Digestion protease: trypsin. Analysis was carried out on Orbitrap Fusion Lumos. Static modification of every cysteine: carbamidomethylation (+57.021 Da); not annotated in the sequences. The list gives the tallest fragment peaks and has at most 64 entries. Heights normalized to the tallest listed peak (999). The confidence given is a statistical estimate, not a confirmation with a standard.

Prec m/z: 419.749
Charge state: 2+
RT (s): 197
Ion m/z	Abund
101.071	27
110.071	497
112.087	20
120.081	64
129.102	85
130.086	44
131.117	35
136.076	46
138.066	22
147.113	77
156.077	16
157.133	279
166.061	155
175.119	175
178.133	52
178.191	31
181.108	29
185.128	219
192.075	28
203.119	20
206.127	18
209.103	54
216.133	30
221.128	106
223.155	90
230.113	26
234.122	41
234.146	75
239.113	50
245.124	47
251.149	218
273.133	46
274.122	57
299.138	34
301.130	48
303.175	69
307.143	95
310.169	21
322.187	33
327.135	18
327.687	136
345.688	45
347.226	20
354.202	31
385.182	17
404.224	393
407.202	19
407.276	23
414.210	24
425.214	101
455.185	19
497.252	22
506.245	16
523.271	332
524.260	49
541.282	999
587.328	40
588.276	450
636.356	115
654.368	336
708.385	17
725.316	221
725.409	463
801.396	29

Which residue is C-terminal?
Arginine [R].

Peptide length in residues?
A total of 7 residues.

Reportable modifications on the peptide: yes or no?
None to report.

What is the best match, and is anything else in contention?
IALHTQR (99%)

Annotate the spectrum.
{"541.282": "y4", "110.071": "Imm-H", "725.409": "y6", "404.224": "y3", "654.368": "y5", "523.271": "y4-H2O", "157.133": "a2", "185.128": "b2", "251.149": "int. LH", "175.119": "y1", "327.687": "y5^2", "636.356": "y5-H2O", "223.155": "int. LH-CO", "303.175": "y2", "239.113": "int. HT", "524.260": "y4-NH3", "322.187": "int. ALH", "354.202": "y6-H2O^2", "101.071": "Imm-Q", "230.113": "int. TQ", "112.087": "Imm-R-NH3"}

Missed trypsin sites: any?
No missed sites.